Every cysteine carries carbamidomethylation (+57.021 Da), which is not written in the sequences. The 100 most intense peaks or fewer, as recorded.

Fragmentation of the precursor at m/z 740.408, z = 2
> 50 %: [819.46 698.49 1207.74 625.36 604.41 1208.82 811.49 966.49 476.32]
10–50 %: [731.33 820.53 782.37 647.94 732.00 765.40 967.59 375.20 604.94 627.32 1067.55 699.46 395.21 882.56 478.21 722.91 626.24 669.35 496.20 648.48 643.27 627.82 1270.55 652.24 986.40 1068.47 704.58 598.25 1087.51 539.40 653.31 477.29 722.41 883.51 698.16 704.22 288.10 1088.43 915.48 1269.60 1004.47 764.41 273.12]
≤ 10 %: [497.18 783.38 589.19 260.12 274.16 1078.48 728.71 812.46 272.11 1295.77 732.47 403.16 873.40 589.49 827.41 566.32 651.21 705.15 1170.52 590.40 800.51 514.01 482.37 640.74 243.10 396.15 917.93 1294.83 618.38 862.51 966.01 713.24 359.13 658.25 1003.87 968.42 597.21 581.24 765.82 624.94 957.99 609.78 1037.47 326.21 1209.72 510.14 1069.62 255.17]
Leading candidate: NASPDLALPELLAR
Conf.: 90%
Runners-up: none close
Modifications: none; Formula: C65H110N18O21; Monoisotopic mass: 1478.8093 Da; Matched intensity: 38%; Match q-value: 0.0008; Source protein: EF-hand domain-containing protein (AB1Y20_016585, A0AB34IBS7); Residues: 552-565; Order not fixed by the main ion series: N1-A2, P4-L6, P9-L11, L12-R14
Fragment assignments: 359.13: y3, 698.49: y6, 811.49: y7, 882.56: y8, 1207.74: y11, 604.41: y11 2+, 1294.83: y12, 647.94: y12 2+, 273.12: b3, 598.25: b6, 669.35: b7, 782.37: b8, 255.17: b3-H2O, 581.24: b6-NH3, 652.24: b7-NH3, 764.41: b8-H2O, 765.40: b8-NH3, 862.51: b9-NH3, 731.33: parent-H2O 2+, 699.46: y6 isotope, 783.38: b8 isotope, 812.46: y7 isotope, 883.51: y8 isotope, 1208.82: y11 isotope

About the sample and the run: The sample originates from Prymnesium parvum. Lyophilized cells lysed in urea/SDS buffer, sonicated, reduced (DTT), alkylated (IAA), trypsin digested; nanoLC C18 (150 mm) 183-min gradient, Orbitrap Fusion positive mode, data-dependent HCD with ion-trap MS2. Conditions of this sample: strain: 12B1; material: lyophilized cell pellet; extract: tryptic peptides (urea/SDS lysate). The sample was digested using trypsin. MS2 spectra: CID, acquired on Orbitrap Fusion. Expect fragment mass errors of up to 0.5 m/z.